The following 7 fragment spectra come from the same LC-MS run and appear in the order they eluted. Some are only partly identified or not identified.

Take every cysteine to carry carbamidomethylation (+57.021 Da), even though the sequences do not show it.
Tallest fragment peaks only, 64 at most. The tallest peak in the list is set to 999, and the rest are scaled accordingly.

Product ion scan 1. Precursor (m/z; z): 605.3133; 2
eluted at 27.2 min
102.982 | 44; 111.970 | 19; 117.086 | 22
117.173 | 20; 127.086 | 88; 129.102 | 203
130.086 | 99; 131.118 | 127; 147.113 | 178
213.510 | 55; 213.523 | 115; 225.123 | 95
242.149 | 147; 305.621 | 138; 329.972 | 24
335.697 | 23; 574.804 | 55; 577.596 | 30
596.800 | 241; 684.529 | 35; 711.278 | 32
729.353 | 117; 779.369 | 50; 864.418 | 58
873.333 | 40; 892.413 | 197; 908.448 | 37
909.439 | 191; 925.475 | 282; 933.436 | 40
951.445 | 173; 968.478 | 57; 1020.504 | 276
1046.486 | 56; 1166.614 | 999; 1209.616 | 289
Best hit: IQSDREYK(+42.01)K at M+1 - less likely; alternatively LQSDREYK(+42.01)K at M+1 - less likely
Peak assignments for the leading candidate:
102.982 | 44 <?>; 111.970 | 19 <?>; 117.086 | 22 <?>
117.173 | 20 <?>; 127.086 | 88 <?>; 129.102 | 203 <y1-H2O>
130.086 | 99 <y1-NH3>; 131.118 | 127 <?>; 147.113 | 178 <y1>
213.510 | 55 <?>; 213.523 | 115 <?>; 225.123 | 95 <b2-NH3>
242.149 | 147 <b2>; 305.621 | 138 <?>; 329.972 | 24 <?>
335.697 | 23 <?>; 574.804 | 55 <?>; 577.596 | 30 <?>
596.800 | 241 <?>; 684.529 | 35 <?>; 711.278 | 32 <?>
729.353 | 117 <b6>; 779.369 | 50 <?>; 864.418 | 58 <a7>
873.333 | 40 <?>; 892.413 | 197 <b7>; 908.448 | 37 <?>
909.439 | 191 <?>; 925.475 | 282 <?>; 933.436 | 40 <?>
951.445 | 173 <?>; 968.478 | 57 <?>; 1020.504 | 276 <?>
1046.486 | 56 <?>; 1166.614 | 999 <?>; 1209.616 | 289 <?>

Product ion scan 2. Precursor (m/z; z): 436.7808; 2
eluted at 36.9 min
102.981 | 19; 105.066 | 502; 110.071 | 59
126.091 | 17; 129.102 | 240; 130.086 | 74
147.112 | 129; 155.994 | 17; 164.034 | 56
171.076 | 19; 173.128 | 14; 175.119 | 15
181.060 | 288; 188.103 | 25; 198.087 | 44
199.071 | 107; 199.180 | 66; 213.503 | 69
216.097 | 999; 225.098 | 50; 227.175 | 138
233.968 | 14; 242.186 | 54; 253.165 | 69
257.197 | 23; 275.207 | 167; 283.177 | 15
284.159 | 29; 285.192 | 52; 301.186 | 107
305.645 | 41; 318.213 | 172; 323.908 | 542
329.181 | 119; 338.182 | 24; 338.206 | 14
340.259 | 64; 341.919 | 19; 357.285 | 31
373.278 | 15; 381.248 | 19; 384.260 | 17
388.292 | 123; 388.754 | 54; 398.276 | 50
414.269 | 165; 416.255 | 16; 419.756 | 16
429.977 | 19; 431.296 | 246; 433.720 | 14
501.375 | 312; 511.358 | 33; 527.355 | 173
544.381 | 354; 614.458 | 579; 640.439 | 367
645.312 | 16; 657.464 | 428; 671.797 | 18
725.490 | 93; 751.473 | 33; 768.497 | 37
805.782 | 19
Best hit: SQILLK(+43.01)K - highly likely
Peak assignments:
102.981 | 19 <?>; 105.066 | 502 <?>; 110.071 | 59 <?>
126.091 | 17 <?>; 129.102 | 240 <y1-H2O>; 130.086 | 74 <y1-NH3>
147.112 | 129 <y1>; 155.994 | 17 <?>; 164.034 | 56 <?>
171.076 | 19 <?>; 173.128 | 14 <?>; 175.119 | 15 <?>
181.060 | 288 <?>; 188.103 | 25 <a2>; 198.087 | 44 <b2-H2O>
199.071 | 107 <b2-NH3>; 199.180 | 66 <internal IL-CO>; 213.503 | 69 <?>
216.097 | 999 <b2>; 225.098 | 50 <?>; 227.175 | 138 <internal IL>
233.968 | 14 <?>; 242.186 | 54 <?>; 253.165 | 69 <?>
257.197 | 23 <internal LK(+43.01)-CO>; 275.207 | 167 <?>; 283.177 | 15 <?>
284.159 | 29 <?>; 285.192 | 52 <internal LK(+43.01)>; 301.186 | 107 <a3>
305.645 | 41 <?>; 318.213 | 172 <y2>; 323.908 | 542 <?>
329.181 | 119 <b3>; 338.182 | 24 <?>; 338.206 | 14 <?>
340.259 | 64 <internal ILL>; 341.919 | 19 <?>; 357.285 | 31 <?>
373.278 | 15 <?>; 381.248 | 19 <?>; 384.260 | 17 <?>
388.292 | 123 <?>; 388.754 | 54 <?>; 398.276 | 50 <internal LLK(+43.01)>
414.269 | 165 <y3-NH3>; 416.255 | 16 <?>; 419.756 | 16 <?>
429.977 | 19 <?>; 431.296 | 246 <y3>; 433.720 | 14 <?>
501.375 | 312 <?>; 511.358 | 33 <internal ILLK(+43.01)>; 527.355 | 173 <y4-NH3>
544.381 | 354 <y4>; 614.458 | 579 <?>; 640.439 | 367 <y5-NH3>
645.312 | 16 <?>; 657.464 | 428 <y5>; 671.797 | 18 <?>
725.490 | 93 <?>; 751.473 | 33 <?>; 768.497 | 37 <y6-NH3>
805.782 | 19 <?>

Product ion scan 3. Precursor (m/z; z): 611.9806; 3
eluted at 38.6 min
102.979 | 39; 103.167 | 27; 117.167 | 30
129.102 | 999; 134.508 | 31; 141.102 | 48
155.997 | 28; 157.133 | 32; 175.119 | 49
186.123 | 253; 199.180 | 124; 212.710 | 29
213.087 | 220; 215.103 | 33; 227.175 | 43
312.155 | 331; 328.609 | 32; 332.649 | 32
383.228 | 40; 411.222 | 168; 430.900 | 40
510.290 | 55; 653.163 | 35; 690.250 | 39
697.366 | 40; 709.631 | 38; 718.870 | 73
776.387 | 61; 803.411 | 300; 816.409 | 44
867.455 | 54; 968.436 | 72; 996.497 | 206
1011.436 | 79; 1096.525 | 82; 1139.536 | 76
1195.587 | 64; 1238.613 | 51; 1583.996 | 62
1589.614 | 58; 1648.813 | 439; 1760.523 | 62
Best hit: GKPDVVVKEDEEYK(+43.01)R - about even; alternatively GKPDVVVK(+43.01)EDEEYKR - less likely; alternatively GK(+43.01)PDVVVKEDEEYKR - less likely
Peak assignments for the leading candidate:
102.979 | 39 <?>; 103.167 | 27 <?>; 117.167 | 30 <?>
129.102 | 999 <?>; 134.508 | 31 <?>; 141.102 | 48 <?>
155.997 | 28 <?>; 157.133 | 32 <?>; 175.119 | 49 <y1>
186.123 | 253 <b2>; 199.180 | 124 <?>; 212.710 | 29 <?>
213.087 | 220 <?>; 215.103 | 33 <?>; 227.175 | 43 <?>
312.155 | 331 <internal PDV>; 328.609 | 32 <?>; 332.649 | 32 <?>
383.228 | 40 <?>; 411.222 | 168 <internal PDVV>; 430.900 | 40 <?>
510.290 | 55 <internal PDVVV>; 653.163 | 35 <?>; 690.250 | 39 <?>
697.366 | 40 <?>; 709.631 | 38 <?>; 718.870 | 73 <y11++>
776.387 | 61 <y12++>; 803.411 | 300 <?>; 816.409 | 44 <?>
867.455 | 54 <?>; 968.436 | 72 <?>; 996.497 | 206 <?>
1011.436 | 79 <y7>; 1096.525 | 82 <?>; 1139.536 | 76 <y8>
1195.587 | 64 <?>; 1238.613 | 51 <y9>; 1583.996 | 62 <?>
1589.614 | 58 <?>; 1648.813 | 439 <y13>; 1760.523 | 62 <?>

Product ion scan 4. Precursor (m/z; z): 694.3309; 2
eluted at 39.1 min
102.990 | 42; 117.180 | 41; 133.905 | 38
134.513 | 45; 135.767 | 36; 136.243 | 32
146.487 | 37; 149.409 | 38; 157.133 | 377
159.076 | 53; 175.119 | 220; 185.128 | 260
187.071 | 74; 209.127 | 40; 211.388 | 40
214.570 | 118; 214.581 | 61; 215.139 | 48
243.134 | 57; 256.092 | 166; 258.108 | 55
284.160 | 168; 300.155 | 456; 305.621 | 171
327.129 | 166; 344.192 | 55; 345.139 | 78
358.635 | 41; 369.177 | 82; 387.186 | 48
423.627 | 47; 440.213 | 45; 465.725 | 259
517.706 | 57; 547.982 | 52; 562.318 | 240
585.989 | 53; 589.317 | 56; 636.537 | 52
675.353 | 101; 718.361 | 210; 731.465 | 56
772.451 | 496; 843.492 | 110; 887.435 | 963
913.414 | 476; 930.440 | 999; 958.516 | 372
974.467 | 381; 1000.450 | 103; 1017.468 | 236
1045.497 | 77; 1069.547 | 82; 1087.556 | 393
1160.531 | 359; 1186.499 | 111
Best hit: IADASPDEGWK(+43.01)R - highly likely
Peak assignments:
102.990 | 42 <?>; 117.180 | 41 <?>; 133.905 | 38 <?>
134.513 | 45 <?>; 135.767 | 36 <?>; 136.243 | 32 <?>
146.487 | 37 <?>; 149.409 | 38 <?>; 157.133 | 377 <a2>
159.076 | 53 <?>; 175.119 | 220 <y1>; 185.128 | 260 <b2>
187.071 | 74 <?>; 209.127 | 40 <?>; 211.388 | 40 <?>
214.570 | 118 <?>; 214.581 | 61 <?>; 215.139 | 48 <?>
243.134 | 57 <?>; 256.092 | 166 <?>; 258.108 | 55 <internal ADA>
284.160 | 168 <?>; 300.155 | 456 <b3>; 305.621 | 171 <?>
327.129 | 166 <?>; 344.192 | 55 <?>; 345.139 | 78 <internal ADAS>
358.635 | 41 <?>; 369.177 | 82 <?>; 387.186 | 48 <?>
423.627 | 47 <?>; 440.213 | 45 <b5-H2O>; 465.725 | 259 <y7++>
517.706 | 57 <?>; 547.982 | 52 <?>; 562.318 | 240 <?>
585.989 | 53 <?>; 589.317 | 56 <y4>; 636.537 | 52 <?>
675.353 | 101 <?>; 718.361 | 210 <y5>; 731.465 | 56 <?>
772.451 | 496 <?>; 843.492 | 110 <?>; 887.435 | 963 <?>
913.414 | 476 <y7-NH3>; 930.440 | 999 <y7>; 958.516 | 372 <?>
974.467 | 381 <?>; 1000.450 | 103 <y8-NH3>; 1017.468 | 236 <y8>
1045.497 | 77 <?>; 1069.547 | 82 <?>; 1087.556 | 393 <?>
1160.531 | 359 <?>; 1186.499 | 111 <y10-NH3>

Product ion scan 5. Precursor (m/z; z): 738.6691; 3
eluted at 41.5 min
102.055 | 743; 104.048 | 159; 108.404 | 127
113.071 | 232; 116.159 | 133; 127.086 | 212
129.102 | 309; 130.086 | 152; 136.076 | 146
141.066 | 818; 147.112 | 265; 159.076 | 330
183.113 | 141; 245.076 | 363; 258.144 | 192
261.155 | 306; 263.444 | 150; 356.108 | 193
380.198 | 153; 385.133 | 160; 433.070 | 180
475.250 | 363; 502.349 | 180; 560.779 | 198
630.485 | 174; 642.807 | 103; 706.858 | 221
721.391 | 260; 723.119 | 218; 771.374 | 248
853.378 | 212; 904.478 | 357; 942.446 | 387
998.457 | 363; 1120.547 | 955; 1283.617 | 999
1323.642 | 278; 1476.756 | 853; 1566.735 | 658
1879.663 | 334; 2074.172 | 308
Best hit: GTEDEVEK(+42.01)YSESVKDAQEK at M+1 - highly likely
Peak assignments:
102.055 | 743 <imm. E>; 104.048 | 159 <?>; 108.404 | 127 <?>
113.071 | 232 <?>; 116.159 | 133 <?>; 127.086 | 212 <?>
129.102 | 309 <y1-H2O>; 130.086 | 152 <y1-NH3>; 136.076 | 146 <imm. Y>
141.066 | 818 <b2-H2O>; 147.112 | 265 <y1>; 159.076 | 330 <b2>
183.113 | 141 <?>; 245.076 | 363 <?>; 258.144 | 192 <y2-H2O>
261.155 | 306 <?>; 263.444 | 150 <?>; 356.108 | 193 <?>
380.198 | 153 <?>; 385.133 | 160 <b4-H2O>; 433.070 | 180 <?>
475.250 | 363 <y4>; 502.349 | 180 <?>; 560.779 | 198 <y10++>
630.485 | 174 <?>; 642.807 | 103 <?>; 706.858 | 221 <?>
721.391 | 260 <?>; 723.119 | 218 <?>; 771.374 | 248 <?>
853.378 | 212 <?>; 904.478 | 357 <y8>; 942.446 | 387 <?>
998.457 | 363 <?>; 1120.547 | 955 <y10>; 1283.617 | 999 <y11>
1323.642 | 278 <?>; 1476.756 | 853 <?>; 1566.735 | 658 <?>
1879.663 | 334 <?>; 2074.172 | 308 <?>

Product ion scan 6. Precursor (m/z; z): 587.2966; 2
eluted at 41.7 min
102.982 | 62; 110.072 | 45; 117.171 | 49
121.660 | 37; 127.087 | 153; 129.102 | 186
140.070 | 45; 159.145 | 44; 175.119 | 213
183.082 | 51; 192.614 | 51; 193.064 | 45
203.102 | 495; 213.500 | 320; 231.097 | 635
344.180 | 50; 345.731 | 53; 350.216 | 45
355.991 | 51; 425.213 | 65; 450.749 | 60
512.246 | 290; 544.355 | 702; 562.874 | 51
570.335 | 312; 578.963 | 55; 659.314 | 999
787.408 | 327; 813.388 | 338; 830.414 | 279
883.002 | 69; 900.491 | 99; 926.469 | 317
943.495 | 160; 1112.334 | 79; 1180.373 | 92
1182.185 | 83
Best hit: TEIK(+42.01)FSSYR at M+1 - highly likely
Peak assignments:
102.982 | 62 <?>; 110.072 | 45 <?>; 117.171 | 49 <?>
121.660 | 37 <?>; 127.087 | 153 <?>; 129.102 | 186 <?>
140.070 | 45 <?>; 159.145 | 44 <?>; 175.119 | 213 <y1>
183.082 | 51 <?>; 192.614 | 51 <?>; 193.064 | 45 <?>
203.102 | 495 <a2>; 213.500 | 320 <?>; 231.097 | 635 <b2>
344.180 | 50 <b3>; 345.731 | 53 <?>; 350.216 | 45 <?>
355.991 | 51 <?>; 425.213 | 65 <y3>; 450.749 | 60 <?>
512.246 | 290 <y4>; 544.355 | 702 <?>; 562.874 | 51 <?>
570.335 | 312 <?>; 578.963 | 55 <?>; 659.314 | 999 <y5>
787.408 | 327 <?>; 813.388 | 338 <?>; 830.414 | 279 <?>
883.002 | 69 <?>; 900.491 | 99 <?>; 926.469 | 317 <?>
943.495 | 160 <?>; 1112.334 | 79 <?>; 1180.373 | 92 <?>
1182.185 | 83 <?>

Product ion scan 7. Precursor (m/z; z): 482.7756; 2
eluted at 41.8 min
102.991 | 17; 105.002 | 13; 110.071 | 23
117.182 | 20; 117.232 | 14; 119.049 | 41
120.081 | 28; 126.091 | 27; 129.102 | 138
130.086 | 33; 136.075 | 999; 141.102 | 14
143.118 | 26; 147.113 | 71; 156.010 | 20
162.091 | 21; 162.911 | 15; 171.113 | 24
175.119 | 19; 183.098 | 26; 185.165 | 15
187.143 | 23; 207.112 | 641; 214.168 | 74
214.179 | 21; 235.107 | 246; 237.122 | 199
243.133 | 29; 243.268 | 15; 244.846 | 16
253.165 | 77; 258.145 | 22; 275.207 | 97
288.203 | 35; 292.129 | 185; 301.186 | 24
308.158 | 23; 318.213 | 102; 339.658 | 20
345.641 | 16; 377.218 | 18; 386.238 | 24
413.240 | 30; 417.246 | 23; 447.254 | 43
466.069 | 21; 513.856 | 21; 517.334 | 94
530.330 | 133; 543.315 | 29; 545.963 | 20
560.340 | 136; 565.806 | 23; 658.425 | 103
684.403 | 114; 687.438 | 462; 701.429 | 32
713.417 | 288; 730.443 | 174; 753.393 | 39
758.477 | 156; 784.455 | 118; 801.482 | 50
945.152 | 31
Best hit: YAGLLEK(+43.01)K - highly likely
Peak assignments:
102.991 | 17 <?>; 105.002 | 13 <?>; 110.071 | 23 <?>
117.182 | 20 <?>; 117.232 | 14 <?>; 119.049 | 41 <?>
120.081 | 28 <?>; 126.091 | 27 <?>; 129.102 | 138 <y1-H2O>
130.086 | 33 <y1-NH3>; 136.075 | 999 <imm. Y>; 141.102 | 14 <?>
143.118 | 26 <internal GL-CO>; 147.113 | 71 <y1>; 156.010 | 20 <?>
162.091 | 21 <?>; 162.911 | 15 <?>; 171.113 | 24 <internal GL>
175.119 | 19 <?>; 183.098 | 26 <?>; 185.165 | 15 <?>
187.143 | 23 <?>; 207.112 | 641 <a2>; 214.168 | 74 <?>
214.179 | 21 <?>; 235.107 | 246 <b2>; 237.122 | 199 <?>
243.133 | 29 <internal LE>; 243.268 | 15 <?>; 244.846 | 16 <?>
253.165 | 77 <?>; 258.145 | 22 <?>; 275.207 | 97 <?>
288.203 | 35 <?>; 292.129 | 185 <b3>; 301.186 | 24 <y2-NH3>
308.158 | 23 <?>; 318.213 | 102 <y2>; 339.658 | 20 <?>
345.641 | 16 <?>; 377.218 | 18 <?>; 386.238 | 24 <?>
413.240 | 30 <internal GLLE>; 417.246 | 23 <?>; 447.254 | 43 <y3>
466.069 | 21 <?>; 513.856 | 21 <?>; 517.334 | 94 <?>
530.330 | 133 <?>; 543.315 | 29 <y4-NH3>; 545.963 | 20 <?>
560.340 | 136 <y4>; 565.806 | 23 <?>; 658.425 | 103 <?>
684.403 | 114 <?>; 687.438 | 462 <?>; 701.429 | 32 <?>
713.417 | 288 <y6-NH3>; 730.443 | 174 <y6>; 753.393 | 39 <?>
758.477 | 156 <?>; 784.455 | 118 <y7-NH3>; 801.482 | 50 <y7>
945.152 | 31 <?>

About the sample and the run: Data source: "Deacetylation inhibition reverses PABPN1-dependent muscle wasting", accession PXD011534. This one is from Mus musculus. Experimental condition: genotype: PABPN1 knockdown (shRNA); extract: acetyl-lysine peptide enrichment. Cleaved with trypsin. Acquisition instrument: Q Exactive.